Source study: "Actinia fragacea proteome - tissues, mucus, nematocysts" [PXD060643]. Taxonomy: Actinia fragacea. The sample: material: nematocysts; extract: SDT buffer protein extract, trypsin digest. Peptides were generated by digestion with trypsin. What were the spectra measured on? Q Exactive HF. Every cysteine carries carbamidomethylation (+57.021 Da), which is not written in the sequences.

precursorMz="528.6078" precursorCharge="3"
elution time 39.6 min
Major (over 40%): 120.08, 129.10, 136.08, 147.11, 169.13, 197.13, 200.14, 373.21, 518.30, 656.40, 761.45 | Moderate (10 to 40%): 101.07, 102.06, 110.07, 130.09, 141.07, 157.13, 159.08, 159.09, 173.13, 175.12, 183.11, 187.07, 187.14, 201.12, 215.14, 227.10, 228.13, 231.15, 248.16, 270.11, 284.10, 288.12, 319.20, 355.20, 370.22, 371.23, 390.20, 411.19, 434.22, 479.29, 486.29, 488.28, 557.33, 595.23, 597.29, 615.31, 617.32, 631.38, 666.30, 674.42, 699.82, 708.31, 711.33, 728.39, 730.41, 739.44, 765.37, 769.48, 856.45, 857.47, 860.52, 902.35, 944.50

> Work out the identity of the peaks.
{"y1+": 147.11, "y2+": 248.16, "y3+": 319.20, "y4+": 434.22, "y5+": 597.29, "y6+": 711.33, "b3+": 371.23, "b4+": 518.30, "b5+": 631.38, "y1-H2O+": 129.10, "y1-NH3+": 130.09, "y7-H2O++": 411.19, "b6-NH3+": 728.39, "b7-NH3+": 856.45, "internal DAT-H2O": 270.11, "internal DAT": 288.12, "internal LEF": 390.20, "imm Q": 101.07, "imm E": 102.06, "imm F": 120.08, "imm Y": 136.08}

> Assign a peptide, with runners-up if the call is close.
1. KLEFLNQNYDATK	very high, 99%

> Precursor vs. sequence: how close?
Calc. m/z 528.6070, error +1.5 ppm.

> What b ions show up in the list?
b3, b4 and b5.

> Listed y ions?
y1, y2, y3, y4, y5 and y6.

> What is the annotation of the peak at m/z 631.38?
The m/z 631.38 peak is b5+, meaning the first 5 residues (KLEFL), charge 1+.